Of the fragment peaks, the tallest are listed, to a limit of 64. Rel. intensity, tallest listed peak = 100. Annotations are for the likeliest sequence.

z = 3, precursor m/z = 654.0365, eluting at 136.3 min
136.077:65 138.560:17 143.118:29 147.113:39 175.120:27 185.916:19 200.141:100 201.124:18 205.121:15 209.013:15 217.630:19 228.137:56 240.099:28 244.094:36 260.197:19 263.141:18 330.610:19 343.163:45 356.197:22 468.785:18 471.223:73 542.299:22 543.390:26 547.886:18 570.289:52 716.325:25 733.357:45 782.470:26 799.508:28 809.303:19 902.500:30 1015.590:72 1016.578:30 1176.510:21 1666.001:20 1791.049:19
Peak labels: 147.113 y1 | 260.197 y2 | 543.390 y5 | 799.508 y7 | 1015.590 y9 | 228.137 b2 | 356.197 b3 | 471.223 b4 | 570.289 b5 | 733.357 b6 | 782.470 y7-NH3 | 716.325 b6-NH3 | 200.141 a2 | 542.299 a5 | 201.124 internal LS | 244.094 internal QD | 263.141 internal VY | 343.163 internal QDV | 136.077 Y immonium
What it could be:
- [Carbamidomethyl]-GIQDVYVLSEQQGLLLK (fair)
Measured neutral mass: 1959.088 Da

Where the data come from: The sample was obtained from Mus musculus. Experimental condition: strain: AML12; material: extracellular vesicles from hepatocyte conditioned medium; genotype: wild type; medium: serum-free medium; time: 48 h conditioning; extract: ultracentrifugation EV pellet. Digestion: trypsin. Spectra were acquired on Q Exactive.